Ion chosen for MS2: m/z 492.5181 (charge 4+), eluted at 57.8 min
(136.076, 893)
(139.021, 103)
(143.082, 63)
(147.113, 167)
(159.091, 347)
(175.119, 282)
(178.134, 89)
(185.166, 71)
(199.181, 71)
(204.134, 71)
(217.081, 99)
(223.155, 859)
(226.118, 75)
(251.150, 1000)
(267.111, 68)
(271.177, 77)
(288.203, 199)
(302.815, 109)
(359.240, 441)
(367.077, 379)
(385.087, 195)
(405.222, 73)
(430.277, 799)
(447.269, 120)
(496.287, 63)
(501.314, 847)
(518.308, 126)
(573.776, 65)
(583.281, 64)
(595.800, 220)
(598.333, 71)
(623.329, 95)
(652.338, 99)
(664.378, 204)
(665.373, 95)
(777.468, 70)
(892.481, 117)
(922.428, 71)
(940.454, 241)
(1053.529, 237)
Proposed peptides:
1. HIPVAWENKDIYAAAIR (firm, 99%)
Mods: none; Matched intensity: 73%; From protein: HECT domain E3 ubiquitin protein ligase 4 (Hectd4, E9Q2E4); Protein positions: 4230-4246; Protein's organism: Mus musculus; Order taken from the database: H1-I2, P3-V4, W6-K9
Ion assignments:
(136.076, 893) imm Y
(139.021, 103) ?
(143.082, 63) AA internal
(147.113, 167) ?
(159.091, 347) imm W
(175.119, 282) y1
(178.134, 89) ?
(185.166, 71) ?
(199.181, 71) ?
(204.134, 71) ?
(217.081, 99) ?
(223.155, 859) a2
(226.118, 75) ?
(251.150, 1000) b2
(267.111, 68) ?
(271.177, 77) y2-NH3
(288.203, 199) y2
(302.815, 109) ?
(359.240, 441) y3
(367.077, 379) ?
(385.087, 195) ?
(405.222, 73) ?
(430.277, 799) y4
(447.269, 120) b4
(496.287, 63) ?
(501.314, 847) y5
(518.308, 126) b5
(573.776, 65) ?
(583.281, 64) ?
(595.800, 220) b10++
(598.333, 71) ?
(623.329, 95) y11-H2O++
(652.338, 99) b11++
(664.378, 204) y6
(665.373, 95) ?
(777.468, 70) y7
(892.481, 117) y8
(922.428, 71) ?
(940.454, 241) ?
(1053.529, 237) ?

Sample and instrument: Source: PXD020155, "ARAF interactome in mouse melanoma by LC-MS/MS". The biological material was derived from Mus musculus. Recorded for this sample: strain: NRAS-mutated mouse melanoma cells; material: cultured melanoma cells; medium: HAM F-12 with 10% fetal bovine serum; extract: anti-ARAF immunoprecipitation, on-bead tryptic digest. Proteins were cut into peptides with trypsin. Fragment spectra were generated by HCD and measured on Q Exactive HF-X.